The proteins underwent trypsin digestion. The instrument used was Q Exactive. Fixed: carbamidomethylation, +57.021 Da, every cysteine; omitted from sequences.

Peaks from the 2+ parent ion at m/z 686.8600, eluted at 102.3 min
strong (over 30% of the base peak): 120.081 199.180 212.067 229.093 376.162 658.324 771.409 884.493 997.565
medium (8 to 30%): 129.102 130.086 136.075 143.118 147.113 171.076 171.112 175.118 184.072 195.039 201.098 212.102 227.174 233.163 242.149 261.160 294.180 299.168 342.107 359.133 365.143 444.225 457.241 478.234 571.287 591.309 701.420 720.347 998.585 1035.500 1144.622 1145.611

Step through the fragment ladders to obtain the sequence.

Precursor at m/z 686.8600 and 2+, hence neutral mass 1371.705 Da.

y series from the C-terminal end, starting value H2O + H+ (19.018):
y1 147.113: +128.095 = K
y2 294.180: +147.067 = F
y3 457.241: +163.061 = Y
y4 571.287: +114.046 = N
y5 658.324: +87.037 = S
y6 771.409: +113.085 = L/I
y7 884.493: +113.084 = L/I
y8 997.565: +113.072 = L/I
y9 1144.622: +147.057 = F
From the last y ion to the whole peptide (MH+): 228.09 = perhaps M + P, or N + N (order unknown)

b ions: N-terminus first, starting mass one proton (1.007):
b2 229.093: +228.086 = perhaps M + P, or N + N (order unknown)
b3 376.162: +147.069 = F

What the steps support is <228.086>FLLLSNYFK; they leave the rest open. I and L are not distinguished.

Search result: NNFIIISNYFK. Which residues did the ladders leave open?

228.086 Da is NN, whose residues add up to 228.086.
Total: 1371.719 Da calculated, 1371.705 Da from the precursor.

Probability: 90%
Peak identities:
147.113	y1
294.180	y2
457.241	y3
571.287	y4
658.324	y5
771.409	y6
884.493	y7
997.565	y8
1144.622	y9
229.093	b2
376.162	b3
129.102	y1-H2O
130.086	y1-NH3
212.067	b2-NH3
359.133	b3-NH3
201.098	a2
199.180	II-CO internal
227.174	II internal
233.163	FI-CO internal
261.160	FI internal
365.143	SNY internal
120.081	F immonium
136.075	Y immonium